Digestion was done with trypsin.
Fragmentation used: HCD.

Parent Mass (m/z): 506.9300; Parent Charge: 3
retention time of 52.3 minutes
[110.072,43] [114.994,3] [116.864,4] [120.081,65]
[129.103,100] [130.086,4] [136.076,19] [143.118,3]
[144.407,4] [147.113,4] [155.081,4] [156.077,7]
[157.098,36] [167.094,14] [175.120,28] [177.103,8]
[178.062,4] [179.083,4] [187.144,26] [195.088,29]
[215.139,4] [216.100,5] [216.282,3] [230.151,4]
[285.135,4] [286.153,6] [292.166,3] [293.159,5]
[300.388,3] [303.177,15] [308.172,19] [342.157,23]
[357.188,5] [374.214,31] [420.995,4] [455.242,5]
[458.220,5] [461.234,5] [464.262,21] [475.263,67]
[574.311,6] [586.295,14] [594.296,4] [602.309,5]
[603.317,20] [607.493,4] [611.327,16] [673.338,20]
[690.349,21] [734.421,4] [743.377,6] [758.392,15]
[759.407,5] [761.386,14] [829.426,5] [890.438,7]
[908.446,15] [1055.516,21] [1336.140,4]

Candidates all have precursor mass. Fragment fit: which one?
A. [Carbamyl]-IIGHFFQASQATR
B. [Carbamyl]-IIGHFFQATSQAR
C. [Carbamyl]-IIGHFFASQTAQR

C
For the b and y ions, the match counts are 9 for A, 9 for B and 14 for C.

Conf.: secure
Peak identities: 129.103 [a1]; 475.263 [y4]; 120.081 [imm. F]; 110.072 [imm. H]; 157.098 [b1]; 374.214 [y3]; 195.088 [GH internal]; 175.120 [y1]; 342.157 [GHF internal]; 690.349 [y6]; 464.262 [b4]; 1055.516 [y9]; 603.317 [y5]; 673.338 [y6-NH3]; 308.172 [IGH internal]; 611.327 [b5]; 908.446 [y8]; 303.177 [y2]; 758.392 [b6]; 761.386 [y7]; 586.295 [y5-NH3]; 167.094 [GH-CO internal]; 890.438 [y8-H2O]; 743.377 [y7-H2O]; 286.153 [y2-NH3]; 357.188 [y3-NH3]; 829.426 [b7]; 293.159 [y5-H2O++]; 285.135 [HF internal]